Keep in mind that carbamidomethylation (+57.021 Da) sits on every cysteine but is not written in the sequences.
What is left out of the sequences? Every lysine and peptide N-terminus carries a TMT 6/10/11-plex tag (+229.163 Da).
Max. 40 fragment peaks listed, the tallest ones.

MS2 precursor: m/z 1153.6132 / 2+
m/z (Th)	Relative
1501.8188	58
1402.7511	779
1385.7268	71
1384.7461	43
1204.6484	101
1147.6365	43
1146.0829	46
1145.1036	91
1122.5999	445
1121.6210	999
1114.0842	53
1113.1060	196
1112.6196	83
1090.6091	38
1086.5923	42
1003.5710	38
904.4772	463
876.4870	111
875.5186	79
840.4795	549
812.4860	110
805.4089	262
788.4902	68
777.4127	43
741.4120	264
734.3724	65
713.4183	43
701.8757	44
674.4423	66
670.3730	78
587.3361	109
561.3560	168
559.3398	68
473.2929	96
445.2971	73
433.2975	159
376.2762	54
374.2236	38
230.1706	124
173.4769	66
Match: SGVNM[+15.9949]AVPTGGSQSNIQGK
Chance of being right: 0.99
Next best: none close
Modified residues: oxidation on M5
Chemical formula: C90[13C]8H166N26[15N]2O33S
Error: +0.7 ppm
Matched intensity: 83%
Bond coverage: 16 of 18
Protein match: Uncharacterized protein (CHLRE_02g077850v5, A0A2K3E0A7)
Protein positions: 712-730
Species: Chlamydomonas reinhardtii
Peaks accounted for: 230.1706 = tag ion, 374.2236 = b_2, 376.2762 = y_1, 433.2975 = y_2, 445.2971 = a_3, 473.2929 = b_3, 559.3398 = a_4, 561.3560 = y_3, 587.3361 = b_4, 670.3730 = b_5-CH4SO, 674.4423 = y_4, 701.8757 = y_12^2, 734.3724 = b_5, 741.4120 = b_6-CH4SO, 777.4127 = a_6, 788.4902 = y_5, 805.4089 = b_6, 840.4795 = b_7-CH4SO, 875.5186 = y_6, 876.4870 = a_7, 904.4772 = b_7, 1003.5710 = y_7, 1090.6091 = y_8, 1121.6210 = precursor-CH4SO^2, 1145.1036 = precursor-NH3^2, 1147.6365 = y_9, 1204.6484 = y_10, 1384.7461 = y_12-H2O, 1385.7268 = y_12-NH3, 1402.7511 = y_12, 1501.8188 = y_13

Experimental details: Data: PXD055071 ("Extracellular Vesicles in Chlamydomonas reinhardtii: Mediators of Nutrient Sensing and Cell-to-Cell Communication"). Sampled organism(s): Chlamydomonas reinhardtii. Conditions of this sample: material: extracellular vesicles from culture medium. Proteolysis was carried out with trypsin. Which instrument and fragmentation? Orbitrap Fusion and HCD.